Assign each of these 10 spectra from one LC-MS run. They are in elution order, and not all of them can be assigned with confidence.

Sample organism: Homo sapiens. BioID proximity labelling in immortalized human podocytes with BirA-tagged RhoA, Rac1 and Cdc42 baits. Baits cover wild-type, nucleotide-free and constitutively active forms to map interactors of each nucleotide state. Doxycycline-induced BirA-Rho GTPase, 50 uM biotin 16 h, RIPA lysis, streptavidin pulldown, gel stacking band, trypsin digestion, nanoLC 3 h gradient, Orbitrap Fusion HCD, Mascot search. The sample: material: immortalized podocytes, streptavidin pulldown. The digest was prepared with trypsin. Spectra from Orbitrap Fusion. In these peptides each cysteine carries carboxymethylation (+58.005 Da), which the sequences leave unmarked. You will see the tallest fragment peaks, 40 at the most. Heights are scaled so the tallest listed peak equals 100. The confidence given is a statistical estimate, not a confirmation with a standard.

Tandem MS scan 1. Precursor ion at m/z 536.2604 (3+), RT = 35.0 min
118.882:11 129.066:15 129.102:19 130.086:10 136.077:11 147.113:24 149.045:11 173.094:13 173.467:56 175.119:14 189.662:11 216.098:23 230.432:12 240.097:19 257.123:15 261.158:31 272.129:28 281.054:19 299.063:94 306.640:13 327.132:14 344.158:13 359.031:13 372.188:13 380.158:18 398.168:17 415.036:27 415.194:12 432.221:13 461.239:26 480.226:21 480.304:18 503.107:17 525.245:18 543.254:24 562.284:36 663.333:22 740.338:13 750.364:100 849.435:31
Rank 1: QQSAQSQVSTTAENK [very high, 99%]
Mass error: -0.0 ppm
Backbone bonds with an ion: 11 of 14
Labelled peaks: 129.102 -> y1-H2O; 130.086 -> y1-NH3; 147.113 -> y1; 173.094 -> TA internal; 216.098 -> QS internal; 240.097 -> b2-NH3; 257.123 -> b2; 261.158 -> y2; 327.132 -> b3-NH3; 344.158 -> b3; 372.188 -> y3-H2O; 398.168 -> b4-NH3; 415.194 -> b4; 461.239 -> y4; 525.245 -> b5-H2O; 543.254 -> b5; 562.284 -> y5; 663.333 -> y6; 740.338 -> b7-H2O; 750.364 -> y7; 849.435 -> y8

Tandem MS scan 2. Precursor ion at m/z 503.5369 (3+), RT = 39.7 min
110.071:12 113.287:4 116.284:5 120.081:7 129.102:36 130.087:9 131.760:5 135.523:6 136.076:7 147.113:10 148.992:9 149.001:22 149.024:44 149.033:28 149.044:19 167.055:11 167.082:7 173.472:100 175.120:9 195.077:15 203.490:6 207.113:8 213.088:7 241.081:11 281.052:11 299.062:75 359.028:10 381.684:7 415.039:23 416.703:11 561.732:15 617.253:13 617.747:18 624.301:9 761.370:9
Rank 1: EEQCEAHNEFSK [high, 90%]
Mass error: +0.2 ppm
Backbone bonds with an ion: 4 of 11
Labelled peaks: 110.071 -> Imm-H; 120.081 -> Imm-F; 129.102 -> y1-H2O; 130.087 -> y1-NH3; 147.113 -> y1; 241.081 -> b2-H2O; 416.703 -> y7++; 561.732 -> y9++; 617.253 -> y10-NH3++; 624.301 -> y5

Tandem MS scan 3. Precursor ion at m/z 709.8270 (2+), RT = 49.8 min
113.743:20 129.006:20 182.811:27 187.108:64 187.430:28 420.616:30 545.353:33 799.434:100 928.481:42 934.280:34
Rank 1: DVEM[Oxidation]EPVQQAEK [low, 60%]
Labelled peaks: 187.108 -> a2; 799.434 -> y7; 928.481 -> y8

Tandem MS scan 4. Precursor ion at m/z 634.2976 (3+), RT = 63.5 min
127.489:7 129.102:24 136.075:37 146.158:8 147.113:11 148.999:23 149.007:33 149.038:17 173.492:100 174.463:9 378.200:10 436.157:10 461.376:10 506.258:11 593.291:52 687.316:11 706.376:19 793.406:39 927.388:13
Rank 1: ITNEQEETYSLSQSSGK [high, 90%]
Mass error: +0.6 ppm
Backbone bonds with an ion: 6 of 16
Labelled peaks: 129.102 -> y1-H2O; 136.075 -> Imm-Y; 147.113 -> y1; 378.200 -> y4; 506.258 -> y5; 593.291 -> y6; 706.376 -> y7; 793.406 -> y8

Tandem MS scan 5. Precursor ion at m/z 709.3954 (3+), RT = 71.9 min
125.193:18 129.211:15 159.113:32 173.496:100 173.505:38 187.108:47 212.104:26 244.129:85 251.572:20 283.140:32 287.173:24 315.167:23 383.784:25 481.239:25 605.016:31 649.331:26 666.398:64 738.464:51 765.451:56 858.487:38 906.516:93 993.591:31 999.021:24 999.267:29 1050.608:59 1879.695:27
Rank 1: SVGAPGGAPTPALGPSAPQKPLR [high, 90%]
Mass error: -0.0 ppm
Backbone bonds with an ion: 8 of 22
Labelled peaks: 159.113 -> a2; 187.108 -> b2; 212.104 -> PGG internal; 244.129 -> b3; 283.140 -> GAPG internal; 287.173 -> a4; 315.167 -> b4; 481.239 -> PSAPQ internal; 666.398 -> y13++; 738.464 -> y6; 765.451 -> y15++; 906.516 -> y19++; 993.591 -> y9; 1050.608 -> y10

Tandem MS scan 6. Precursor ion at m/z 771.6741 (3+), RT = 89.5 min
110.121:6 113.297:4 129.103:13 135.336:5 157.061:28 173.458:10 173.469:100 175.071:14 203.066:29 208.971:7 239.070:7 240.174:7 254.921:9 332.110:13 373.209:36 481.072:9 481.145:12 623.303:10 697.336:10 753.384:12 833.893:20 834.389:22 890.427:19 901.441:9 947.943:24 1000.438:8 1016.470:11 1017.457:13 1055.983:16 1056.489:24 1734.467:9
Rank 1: SDSEDICLFTKDEPNSTPEK [high, 90%]
Mass error: +0.1 ppm
Backbone bonds with an ion: 9 of 19
Labelled peaks: 129.103 -> y1-H2O; 175.071 -> a2; 203.066 -> b2; 332.110 -> DSE internal; 373.209 -> y3; 623.303 -> y11++; 753.384 -> y13++; 833.893 -> y14++; 834.389 -> y14++ iso1; 890.427 -> y15++; 901.441 -> y8; 947.943 -> y16++; 1016.470 -> y9; 1055.983 -> y18++; 1056.489 -> y18++ iso1

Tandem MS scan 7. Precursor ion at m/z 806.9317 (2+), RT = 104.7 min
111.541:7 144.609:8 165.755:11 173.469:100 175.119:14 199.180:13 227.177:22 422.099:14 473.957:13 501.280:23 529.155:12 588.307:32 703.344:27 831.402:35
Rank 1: LLLEEALQDSPQTR [high, 90%]
Mass error: +1.3 ppm
Backbone bonds with an ion: 6 of 13
Labelled peaks: 175.119 -> y1; 199.180 -> a2; 227.177 -> b2; 501.280 -> y4; 588.307 -> y5; 703.344 -> y6; 831.402 -> y7

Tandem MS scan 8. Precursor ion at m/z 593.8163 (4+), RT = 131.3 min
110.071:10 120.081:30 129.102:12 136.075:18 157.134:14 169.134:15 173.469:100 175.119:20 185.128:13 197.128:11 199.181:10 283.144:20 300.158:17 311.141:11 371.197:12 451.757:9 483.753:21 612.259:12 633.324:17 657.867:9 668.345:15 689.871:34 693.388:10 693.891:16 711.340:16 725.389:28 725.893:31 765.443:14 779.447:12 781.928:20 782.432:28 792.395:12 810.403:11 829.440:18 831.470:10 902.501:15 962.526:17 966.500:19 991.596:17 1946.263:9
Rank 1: FYTAEVVLALDAIHSM[Oxidation]GLIHR [very high, 99%]
Mass error: +0.1 ppm
Backbone bonds with an ion: 10 of 20
Labelled peaks: 110.071 -> Imm-H; 120.081 -> Imm-F; 136.075 -> Imm-Y; 157.134 -> LA-CO internal; 175.119 -> y1; 185.128 -> LA internal; 283.144 -> a2; 300.158 -> AEV internal; 311.141 -> b2; 371.197 -> ALDA internal; 451.757 -> y8-CH4SO++; 483.753 -> y8++; 612.259 -> b5; 633.324 -> y11++; 657.867 -> y12-CH4SO++; 689.871 -> y12++; 693.388 -> y13-CH4SO++; 693.891 -> y13-CH4SO++ iso1; 711.340 -> b6; 725.389 -> y13++; 725.893 -> y13++ iso1; 765.443 -> y7-CH4SO; 781.928 -> y14++; 782.432 -> y14++ iso1; 792.395 -> b7-H2O; 810.403 -> b7; 829.440 -> y7; 831.470 -> y15++; 902.501 -> y8-CH4SO; 966.500 -> y8

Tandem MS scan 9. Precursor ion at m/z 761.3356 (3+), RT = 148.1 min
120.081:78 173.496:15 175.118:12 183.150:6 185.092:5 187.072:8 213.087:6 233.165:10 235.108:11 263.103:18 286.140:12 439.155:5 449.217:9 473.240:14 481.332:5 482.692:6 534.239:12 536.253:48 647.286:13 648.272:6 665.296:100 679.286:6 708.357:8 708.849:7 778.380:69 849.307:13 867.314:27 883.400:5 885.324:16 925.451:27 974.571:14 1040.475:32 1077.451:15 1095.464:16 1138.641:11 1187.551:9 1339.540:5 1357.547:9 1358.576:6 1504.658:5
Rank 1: ETEDGHESPLFDFIESCLR [very high, 99%]
Mass error: +0.2 ppm
Backbone bonds with an ion: 9 of 18
Labelled peaks: 120.081 -> Imm-F; 175.118 -> y1; 185.092 -> SP internal; 213.087 -> b2-H2O; 235.108 -> FD-CO internal; 263.103 -> FD internal; 449.217 -> y3; 473.240 -> PLFD internal; 482.692 -> b9-H2O++; 536.253 -> y4; 647.286 -> y5-H2O; 648.272 -> y5-NH3; 665.296 -> y5; 679.286 -> b12++; 778.380 -> y6; 867.314 -> b8-H2O; 885.324 -> b8; 925.451 -> y7; 1040.475 -> y8; 1077.451 -> b10-H2O; 1095.464 -> b10; 1187.551 -> y9; 1339.540 -> b12-H2O; 1357.547 -> b12

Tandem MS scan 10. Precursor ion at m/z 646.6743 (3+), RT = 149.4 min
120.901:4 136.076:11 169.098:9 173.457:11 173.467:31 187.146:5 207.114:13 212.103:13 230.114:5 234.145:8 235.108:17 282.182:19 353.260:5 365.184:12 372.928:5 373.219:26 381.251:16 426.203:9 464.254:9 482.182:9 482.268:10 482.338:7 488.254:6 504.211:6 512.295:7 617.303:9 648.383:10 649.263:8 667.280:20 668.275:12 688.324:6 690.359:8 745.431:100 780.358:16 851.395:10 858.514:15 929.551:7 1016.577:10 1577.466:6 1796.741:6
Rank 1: YAICSALAASALPALVMSK [very high, 99%]
Mass error: +0.4 ppm
Backbone bonds with an ion: 12 of 18
Labelled peaks: 136.076 -> Imm-Y; 169.098 -> PA internal; 207.114 -> a2; 212.103 -> AAS-H2O internal; 230.114 -> AAS internal; 234.145 -> y2; 235.108 -> b2; 282.182 -> ALP internal; 365.184 -> y3; 373.219 -> y7++; 381.251 -> PALV internal; 464.254 -> y4; 512.295 -> PALVM internal; 648.383 -> y6; 649.263 -> b6-H2O; 667.280 -> b6; 745.431 -> y7; 780.358 -> b7; 851.395 -> b8; 858.514 -> y8; 929.551 -> y9; 1016.577 -> y10